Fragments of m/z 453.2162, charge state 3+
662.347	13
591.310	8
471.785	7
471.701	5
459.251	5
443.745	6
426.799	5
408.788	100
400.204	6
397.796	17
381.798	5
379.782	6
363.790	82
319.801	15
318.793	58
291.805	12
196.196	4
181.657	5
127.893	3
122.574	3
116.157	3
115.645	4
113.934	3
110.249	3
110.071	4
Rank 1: QEAETHATEVSR
Certainty: fairly high, 90%
Elemental formula: C54H88N18O23
Calculated monoisotopic mass: 1356.6270 Da
Mass error: -0.1 ppm
Intensity explained: 9%
Backbone bonds with an ion: 3 of 11
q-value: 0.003
Measured neutral mass: 1356.627 Da
Residues whose order the peaks leave open: Q1-T5, T8-R12
Assigned peaks:
y5	591.310
y6	662.347
y7(2+)	400.204
y2-18(2+)	122.574
H immonium	110.071

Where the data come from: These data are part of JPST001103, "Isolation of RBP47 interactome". The biological source of the sample is Arabidopsis thaliana. Conditions of this sample: material: leaf; extract: anti-GFP immunoprecipitate, on-bead tryptic digest. The digest was prepared with trypsin. The instrument was LTQ Orbitrap.